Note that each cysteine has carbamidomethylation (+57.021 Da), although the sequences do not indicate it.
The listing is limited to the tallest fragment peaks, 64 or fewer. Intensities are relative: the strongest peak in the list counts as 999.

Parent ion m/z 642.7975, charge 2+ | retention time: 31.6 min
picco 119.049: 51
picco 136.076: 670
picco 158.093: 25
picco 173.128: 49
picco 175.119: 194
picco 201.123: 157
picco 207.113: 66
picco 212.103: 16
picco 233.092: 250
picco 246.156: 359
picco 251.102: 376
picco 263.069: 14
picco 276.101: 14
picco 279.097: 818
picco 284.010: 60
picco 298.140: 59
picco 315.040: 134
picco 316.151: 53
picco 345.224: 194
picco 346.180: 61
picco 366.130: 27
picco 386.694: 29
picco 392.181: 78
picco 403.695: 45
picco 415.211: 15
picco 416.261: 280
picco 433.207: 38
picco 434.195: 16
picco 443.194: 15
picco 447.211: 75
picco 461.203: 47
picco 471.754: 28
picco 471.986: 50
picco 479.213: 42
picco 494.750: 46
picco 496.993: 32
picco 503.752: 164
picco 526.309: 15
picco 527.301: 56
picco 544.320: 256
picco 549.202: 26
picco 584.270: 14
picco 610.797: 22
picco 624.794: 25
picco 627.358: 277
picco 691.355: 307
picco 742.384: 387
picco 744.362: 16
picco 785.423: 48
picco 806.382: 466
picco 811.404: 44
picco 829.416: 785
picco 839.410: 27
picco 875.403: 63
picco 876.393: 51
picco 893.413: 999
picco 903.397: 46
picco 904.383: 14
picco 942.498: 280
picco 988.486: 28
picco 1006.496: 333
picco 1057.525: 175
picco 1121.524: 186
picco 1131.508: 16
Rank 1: YDLSDM[Oxidation]QAVAR (99%)
Modified residues: oxidation on M6
Chemical formula: C53H85N15O20S
Bond coverage: 10 of 10
Species: Homo sapiens
Observed mass: 1283.580 Da
Ions assigned: 175.119 [y(1)], 246.156 [y(2)], 345.224 [y(3)], 416.261 [y(4)], 544.320 [y(5)], 691.355 [y(6)], 346.180 [y(6)++], 806.382 [y(7)], 403.695 [y(7)++], 893.413 [y(8)], 447.211 [y(8)++], 1006.496 [y(9)], 503.752 [y(9)++], 1121.524 [y(10)], 279.097 [b(2)], 392.181 [b(3)], 479.213 [b(4)], 158.093 [y(1)-NH3], 627.358 [y(6)-CH4SO], 742.384 [y(7)-CH4SO], 829.416 [y(8)-CH4SO], 875.403 [y(8)-H2O], 876.393 [y(8)-NH3], 415.211 [y(8)-CH4SO++], 942.498 [y(9)-CH4SO], 988.486 [y(9)-H2O], 471.754 [y(9)-CH4SO++], 494.750 [y(9)-H2O++], 1057.525 [y(10)-CH4SO], 461.203 [b(4)-H2O], 251.102 [a(2)], 610.797 [precursor-CH4SO++], 173.128 [internal LS-CO], 201.123 [internal LS], 263.069 [internal DM[Oxidation]], 276.101 [internal M[Oxidation]Q], 298.140 [internal DLS-H2O], 316.151 [internal DLS], 136.076 [Y immonium]

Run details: Taxon: Homo sapiens. The proteins were cleaved with trypsin. MS2 fragmentation method: HCD.